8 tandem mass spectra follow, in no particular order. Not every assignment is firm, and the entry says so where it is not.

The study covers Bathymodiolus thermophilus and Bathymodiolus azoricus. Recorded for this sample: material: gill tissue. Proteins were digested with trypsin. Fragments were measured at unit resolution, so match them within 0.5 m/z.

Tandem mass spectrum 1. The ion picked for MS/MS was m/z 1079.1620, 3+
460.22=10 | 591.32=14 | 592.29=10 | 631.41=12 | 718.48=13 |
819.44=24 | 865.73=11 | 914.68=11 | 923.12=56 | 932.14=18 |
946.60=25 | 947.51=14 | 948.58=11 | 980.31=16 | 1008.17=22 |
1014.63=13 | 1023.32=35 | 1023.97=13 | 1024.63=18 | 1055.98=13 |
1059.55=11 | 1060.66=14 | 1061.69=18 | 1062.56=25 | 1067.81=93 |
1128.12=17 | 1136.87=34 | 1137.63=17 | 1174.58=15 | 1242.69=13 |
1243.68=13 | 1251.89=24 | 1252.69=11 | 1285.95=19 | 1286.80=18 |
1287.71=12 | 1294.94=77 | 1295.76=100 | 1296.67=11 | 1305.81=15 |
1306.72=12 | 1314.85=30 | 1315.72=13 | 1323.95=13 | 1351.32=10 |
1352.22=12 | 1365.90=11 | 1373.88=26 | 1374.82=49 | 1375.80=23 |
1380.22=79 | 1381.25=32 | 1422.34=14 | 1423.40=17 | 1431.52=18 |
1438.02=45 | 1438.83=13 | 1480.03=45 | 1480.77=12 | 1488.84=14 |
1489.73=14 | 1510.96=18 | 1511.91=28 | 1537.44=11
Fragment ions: 460.22: b4-H2O, 591.32: y5, 923.12: b18-H2O^2+, 932.14: b18^2+, 946.60: y8, 947.51: y8 isotope, 1023.32: y20^2+, 1059.55: y9, 1136.87: y22^2+, 1174.58: b11-NH3, 1294.94: y25^2+, 1351.32: y26^2+, 1373.88: b27^2+ or y13, 1422.34: b28-H2O^2+, 1431.52: b28^2+, 1488.84: y14, 1489.73: y14 isotope, 1510.96: y29^2+
Match: QSFDGISNDNLSSHASSN(deam)GGSLLQNITDNNK - very low or QSFDGISNDNLSSHASSNGGSLLQN(deam)ITDNNK - very low or QSFDGISNDNLSSHASSNGGSLLQNITDN(deam)NK - very low or QSFDGISNDNLSSHASSNGGSLLQNITDNN(deam)K - very low
Same sequence; the site is what is uncertain.

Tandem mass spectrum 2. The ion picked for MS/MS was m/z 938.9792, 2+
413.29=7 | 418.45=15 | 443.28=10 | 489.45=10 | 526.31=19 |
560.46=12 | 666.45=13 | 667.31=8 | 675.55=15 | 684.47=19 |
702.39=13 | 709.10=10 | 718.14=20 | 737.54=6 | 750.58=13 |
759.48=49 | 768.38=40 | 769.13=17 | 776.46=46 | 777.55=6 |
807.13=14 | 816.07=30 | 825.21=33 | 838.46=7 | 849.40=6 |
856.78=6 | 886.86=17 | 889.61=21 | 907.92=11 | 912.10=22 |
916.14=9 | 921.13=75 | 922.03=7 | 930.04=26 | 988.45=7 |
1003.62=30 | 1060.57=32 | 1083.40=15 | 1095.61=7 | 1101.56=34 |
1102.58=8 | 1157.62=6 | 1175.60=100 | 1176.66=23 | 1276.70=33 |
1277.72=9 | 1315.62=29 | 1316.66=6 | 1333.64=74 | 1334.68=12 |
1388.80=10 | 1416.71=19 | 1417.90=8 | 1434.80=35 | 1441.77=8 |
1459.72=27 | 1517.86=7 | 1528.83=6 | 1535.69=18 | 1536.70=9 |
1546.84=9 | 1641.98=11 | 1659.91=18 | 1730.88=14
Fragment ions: 418.45: y4, 443.28: b4, 489.45: y5, 526.31: b5-H2O, 560.46: y6, 675.55: y7, 684.47: b7-H2O, 702.39: b7, 709.10: y15-H2O^2+, 718.14: y15^2+, 759.48: y16-H2O^2+ or y8-NH3, 768.38: y16^2+, 776.46: y8, 777.55: y8 isotope, 816.07: y17-H2O^2+, 825.21: y17^2+, 889.61: y9, 930.04: parent-H2O^2+, 988.45: b10, 1003.62: y10, 1060.57: y11, 1101.56: b11, 1102.58: b11 isotope, 1157.62: y12-H2O, 1175.60: y12, 1176.66: y12 isotope, 1276.70: y13, 1277.72: y13 isotope, 1315.62: y14-H2O, 1333.64: y14, 1334.68: y14 isotope, 1388.80: b14, 1416.71: y15-H2O, 1417.90: y15-H2O isotope, 1434.80: y15, 1441.77: b15-H2O, 1459.72: b15, 1517.86: y16-H2O, 1528.83: b16-H2O, 1535.69: y16, 1536.70: y16 isotope, 1546.84: b16, 1659.91: b17, 1730.88: b18
Match: DIITTGTN(deam)GNITDAASLAK - high
Elemental formula: C78H133N21O32 | Mass error: +0.7 ppm

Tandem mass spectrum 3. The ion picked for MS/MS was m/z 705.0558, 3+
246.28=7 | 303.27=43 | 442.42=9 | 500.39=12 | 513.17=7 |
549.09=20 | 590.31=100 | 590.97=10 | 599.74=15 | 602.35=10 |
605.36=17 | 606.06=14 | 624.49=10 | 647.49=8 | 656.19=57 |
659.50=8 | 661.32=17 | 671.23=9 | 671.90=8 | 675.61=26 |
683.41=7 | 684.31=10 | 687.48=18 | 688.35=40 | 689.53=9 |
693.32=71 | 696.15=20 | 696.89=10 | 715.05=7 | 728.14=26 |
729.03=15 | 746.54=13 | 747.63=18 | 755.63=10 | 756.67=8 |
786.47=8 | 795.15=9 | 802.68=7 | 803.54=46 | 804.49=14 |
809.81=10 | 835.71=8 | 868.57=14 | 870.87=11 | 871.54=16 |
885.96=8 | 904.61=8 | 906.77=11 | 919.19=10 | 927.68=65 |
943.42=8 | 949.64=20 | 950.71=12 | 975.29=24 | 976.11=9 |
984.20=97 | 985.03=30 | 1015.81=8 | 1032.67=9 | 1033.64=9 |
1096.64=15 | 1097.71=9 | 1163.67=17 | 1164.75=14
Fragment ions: 513.17: b4, 549.09: b9^2+, 602.35: y5, 605.36: b10^2+, 656.19: b11^2+, 659.50: y6, 675.61: b12-H2O^2+, 684.31: b12^2+, 728.14: b13^2+, 746.54: y7, 747.63: b14-H2O^2+, 755.63: b6, 786.47: y8-NH3, 803.54: y8, 804.49: y8 isotope, 868.57: b7, 870.87: b16^2+, 904.61: y9, 927.68: b17^2+, 975.29: b18-H2O^2+, 984.20: b18^2+, 1096.64: b9, 1097.71: b9 isotope
Match: RIQDIEIIDLTGSGN(deam)NILK - low or RIQDIEIIDLTGSGNN(deam)ILK - low
Same sequence; the site is what is uncertain.

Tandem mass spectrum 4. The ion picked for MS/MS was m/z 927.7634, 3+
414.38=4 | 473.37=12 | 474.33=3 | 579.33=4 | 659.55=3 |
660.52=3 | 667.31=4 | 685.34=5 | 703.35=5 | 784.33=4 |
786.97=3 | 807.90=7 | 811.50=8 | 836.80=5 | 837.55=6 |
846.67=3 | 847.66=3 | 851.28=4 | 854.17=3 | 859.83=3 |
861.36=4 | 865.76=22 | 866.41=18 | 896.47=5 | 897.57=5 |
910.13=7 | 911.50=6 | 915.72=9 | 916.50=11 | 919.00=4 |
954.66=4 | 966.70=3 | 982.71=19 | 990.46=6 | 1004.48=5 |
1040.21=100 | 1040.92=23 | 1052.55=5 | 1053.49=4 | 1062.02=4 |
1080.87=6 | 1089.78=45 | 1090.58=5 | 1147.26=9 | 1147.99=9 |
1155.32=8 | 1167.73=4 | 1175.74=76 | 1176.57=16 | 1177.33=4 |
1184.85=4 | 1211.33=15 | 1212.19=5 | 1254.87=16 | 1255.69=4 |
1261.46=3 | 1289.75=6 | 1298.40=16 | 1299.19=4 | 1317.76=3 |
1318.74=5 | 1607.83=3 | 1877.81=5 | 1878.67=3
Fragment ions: 473.37: y4, 474.33: y4 isotope, 685.34: b8-H2O, 703.35: b8, 807.90: y24^3+, 811.50: y15^2+, 865.76: b18^2+ or y26^3+, 896.47: y17^2+, 982.71: y19^2+, 990.46: b11, 1040.21: y20^2+, 1052.55: y10, 1062.02: b22^2+, 1089.78: y21^2+, 1147.26: y22^2+, 1155.32: b24^2+, 1175.74: y23^2+, 1211.33: y24^2+, 1254.87: y25^2+, 1298.40: y26^2+
Match: SVSSAGDVN(deam)GDGLDDLIIGAHQADPDNK - fairly high
Elemental formula: C114H181N33O48 | Mass error: -1.9 ppm

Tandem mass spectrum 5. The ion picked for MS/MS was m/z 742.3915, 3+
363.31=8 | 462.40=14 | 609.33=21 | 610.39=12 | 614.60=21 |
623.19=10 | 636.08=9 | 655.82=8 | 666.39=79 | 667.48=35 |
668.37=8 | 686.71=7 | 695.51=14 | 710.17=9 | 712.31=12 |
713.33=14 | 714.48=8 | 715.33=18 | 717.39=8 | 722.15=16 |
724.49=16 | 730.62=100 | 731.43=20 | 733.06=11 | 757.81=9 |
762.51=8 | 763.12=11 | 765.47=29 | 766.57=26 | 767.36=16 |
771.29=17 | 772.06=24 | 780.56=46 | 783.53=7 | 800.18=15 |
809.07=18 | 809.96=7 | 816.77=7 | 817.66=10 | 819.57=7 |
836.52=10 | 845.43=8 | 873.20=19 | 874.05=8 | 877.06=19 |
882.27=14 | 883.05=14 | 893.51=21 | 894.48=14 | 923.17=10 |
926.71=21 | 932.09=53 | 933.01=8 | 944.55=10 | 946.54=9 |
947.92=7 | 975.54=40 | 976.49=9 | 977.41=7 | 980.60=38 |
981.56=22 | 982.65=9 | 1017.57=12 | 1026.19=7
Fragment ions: 363.31: y3, 462.40: y4, 609.33: y5, 666.39: y6, 667.48: y6 isotope, 695.51: b14^2+, 722.15: y14^2+ or b15-H2O^2+, 730.62: b15^2+, 765.47: y7, 780.56: b16^2+, 783.53: b8, 809.07: b17^2+, 836.52: y8, 893.51: y9, 894.48: y9 isotope, 923.17: b19-H2O^2+, 932.09: b19^2+, 975.54: b20^2+, 980.60: y10, 981.56: y10 isotope, 1017.57: b10, 1026.19: b21^2+
Match: KNSTPLAASFN(deam)LSGAVGFVSTR - medium or KN(deam)STPLAASFNLSGAVGFVSTR - very low
Same sequence; the site is what is uncertain.

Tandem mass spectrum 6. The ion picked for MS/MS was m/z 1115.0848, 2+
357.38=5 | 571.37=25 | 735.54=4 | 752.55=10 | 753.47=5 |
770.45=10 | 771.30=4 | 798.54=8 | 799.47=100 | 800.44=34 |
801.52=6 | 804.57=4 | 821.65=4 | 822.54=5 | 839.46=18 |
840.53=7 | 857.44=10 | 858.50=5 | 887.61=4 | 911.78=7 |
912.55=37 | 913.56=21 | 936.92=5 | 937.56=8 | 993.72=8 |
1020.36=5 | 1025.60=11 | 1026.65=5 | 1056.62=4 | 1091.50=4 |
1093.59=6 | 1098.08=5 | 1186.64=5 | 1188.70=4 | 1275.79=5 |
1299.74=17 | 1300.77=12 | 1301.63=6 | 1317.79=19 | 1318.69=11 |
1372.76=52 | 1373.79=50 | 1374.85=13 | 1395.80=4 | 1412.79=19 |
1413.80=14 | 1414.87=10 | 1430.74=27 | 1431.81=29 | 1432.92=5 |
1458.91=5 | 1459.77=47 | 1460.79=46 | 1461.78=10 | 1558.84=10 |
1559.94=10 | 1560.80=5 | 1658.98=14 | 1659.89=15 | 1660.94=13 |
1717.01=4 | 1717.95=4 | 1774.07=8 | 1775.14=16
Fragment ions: 357.38: b3, 571.37: y5, 752.55: b8-H2O, 770.45: b8, 771.30: b8 isotope, 799.47: y7, 800.44: y7 isotope, 821.65: y15-H2O^2+, 839.46: b9-H2O, 857.44: b9, 858.50: b9 isotope, 887.61: y17^2+, 912.55: y8, 913.56: y8 isotope, 993.72: y19^2+, 1025.60: y9, 1026.65: y9 isotope, 1186.64: b12-H2O, 1188.70: y10, 1275.79: y11, 1299.74: b13-H2O, 1300.77: b13-H2O isotope, 1317.79: b13, 1318.69: b13 isotope, 1372.76: y12, 1373.79: y12 isotope, 1412.79: b14-H2O, 1430.74: b14, 1431.81: b14 isotope, 1459.77: y13, 1460.79: y13 isotope, 1558.84: y14, 1559.94: y14 isotope, 1658.98: b16, 1659.89: y15, 1660.94: y15 isotope, 1717.01: y16, 1717.95: y16 isotope, 1774.07: y17
Match: NEIVGGTVSPSYILPMPGLQ(deam)R - fairly high
Elemental formula: C99H161N25O31S | Mass error: +1.8 ppm

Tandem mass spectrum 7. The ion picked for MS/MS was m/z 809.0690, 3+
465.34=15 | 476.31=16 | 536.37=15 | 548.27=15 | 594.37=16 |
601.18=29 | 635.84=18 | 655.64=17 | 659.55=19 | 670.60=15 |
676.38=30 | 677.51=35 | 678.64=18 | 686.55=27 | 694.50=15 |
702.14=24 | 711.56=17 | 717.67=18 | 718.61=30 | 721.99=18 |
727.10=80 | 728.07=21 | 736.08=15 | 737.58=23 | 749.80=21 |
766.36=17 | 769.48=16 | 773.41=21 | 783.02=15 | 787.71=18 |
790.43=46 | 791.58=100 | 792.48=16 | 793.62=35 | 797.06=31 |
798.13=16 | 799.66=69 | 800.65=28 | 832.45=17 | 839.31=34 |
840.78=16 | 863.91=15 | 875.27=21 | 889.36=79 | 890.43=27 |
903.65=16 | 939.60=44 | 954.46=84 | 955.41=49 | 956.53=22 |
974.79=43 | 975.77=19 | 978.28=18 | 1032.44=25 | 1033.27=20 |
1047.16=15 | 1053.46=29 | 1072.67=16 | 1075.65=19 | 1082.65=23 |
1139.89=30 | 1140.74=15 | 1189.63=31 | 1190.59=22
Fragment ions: 476.31: y4, 536.37: b10^2+, 635.84: b12^2+, 676.38: y6, 677.51: y12^2+, 686.55: b13^2+, 727.10: b14-H2O^2+, 736.08: b14^2+, 793.62: b15^2+, 839.31: y7, 875.27: b16^2+, 939.60: b17^2+, 954.46: y8, 955.41: y8 isotope, 974.79: b18^2+, 1053.46: y9, 1082.65: b20^2+, 1139.89: b21^2+
Match: ISNDGTKLELQATVDYEANTNK at M+1 - high
Elemental formula: C102H166N28O40

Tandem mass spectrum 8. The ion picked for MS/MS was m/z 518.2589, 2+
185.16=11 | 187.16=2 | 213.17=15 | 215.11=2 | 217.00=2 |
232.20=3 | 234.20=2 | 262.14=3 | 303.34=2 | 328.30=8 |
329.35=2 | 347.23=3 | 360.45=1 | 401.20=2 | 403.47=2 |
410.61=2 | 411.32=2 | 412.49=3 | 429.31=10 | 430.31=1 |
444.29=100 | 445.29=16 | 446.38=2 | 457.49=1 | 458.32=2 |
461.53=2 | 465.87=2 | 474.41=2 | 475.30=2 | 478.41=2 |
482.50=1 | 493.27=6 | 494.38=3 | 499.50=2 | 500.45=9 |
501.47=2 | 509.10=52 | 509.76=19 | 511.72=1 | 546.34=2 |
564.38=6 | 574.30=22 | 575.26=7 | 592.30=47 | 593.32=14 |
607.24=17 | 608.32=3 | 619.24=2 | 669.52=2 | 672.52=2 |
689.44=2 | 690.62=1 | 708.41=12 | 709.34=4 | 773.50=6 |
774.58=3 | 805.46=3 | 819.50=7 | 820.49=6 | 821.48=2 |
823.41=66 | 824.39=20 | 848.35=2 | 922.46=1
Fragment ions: 185.16: a2, 213.17: b2, 215.11: y2-NH3, 232.20: y2, 328.30: b3, 347.23: y3, 429.31: b4, 430.31: b4 isotope, 444.29: y4, 445.29: y4 isotope, 509.10: parent-H2O^2+, 564.38: a5, 574.30: b5-H2O, 575.26: b5-H2O isotope, 592.30: b5, 593.32: b5 isotope, 607.24: y5, 608.32: y5 isotope, 708.41: y6, 709.34: y6 isotope, 805.46: y7-H2O, 823.41: y7, 824.39: y7 isotope
Match: LVDTYPN(deam)GR - high
Elemental formula: C45H70N12O16 | Mass error: -0.0 ppm